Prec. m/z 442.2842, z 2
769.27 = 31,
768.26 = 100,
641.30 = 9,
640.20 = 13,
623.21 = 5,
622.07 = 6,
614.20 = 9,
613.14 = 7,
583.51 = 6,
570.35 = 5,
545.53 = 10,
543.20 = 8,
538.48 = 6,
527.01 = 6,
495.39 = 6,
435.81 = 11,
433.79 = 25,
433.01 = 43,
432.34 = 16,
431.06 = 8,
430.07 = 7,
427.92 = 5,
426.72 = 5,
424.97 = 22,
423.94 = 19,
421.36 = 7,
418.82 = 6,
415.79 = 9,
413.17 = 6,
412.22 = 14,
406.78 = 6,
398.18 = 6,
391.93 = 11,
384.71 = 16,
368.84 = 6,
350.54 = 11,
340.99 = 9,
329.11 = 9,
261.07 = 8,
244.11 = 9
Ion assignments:
244.11 → y2+ +KP
543.20 → y5+ +VSL
614.20 → y6+ +A
340.99 → b4+
527.01 → b6+ +VS
640.20 → b7+ +L
768.26 → b8+ +K
384.71 → b8++
433.01 → prec-H2O++
769.27 → b8+ iso1
Interpretation: VGLAVSLKP 98%
Molecular formula: C41H74N10O11
Explained intensity: 47%
Backbone bonds with an ion: 5 of 8
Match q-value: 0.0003
Protein's organism: Ceratopteris richardii
Measured neutral mass: 882.554 Da
Order not shown by the fragments: V1-L3, V5-S6

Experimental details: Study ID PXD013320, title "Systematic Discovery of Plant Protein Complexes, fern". Material from Ceratopteris richardii was analysed. Sample conditions: run type: fraction series; material: frond extract; extract: native extract, size exclusion chromatography. Digestion: trypsin. Instrument = Orbitrap Fusion. Fragment tolerance: 0.5 m/z.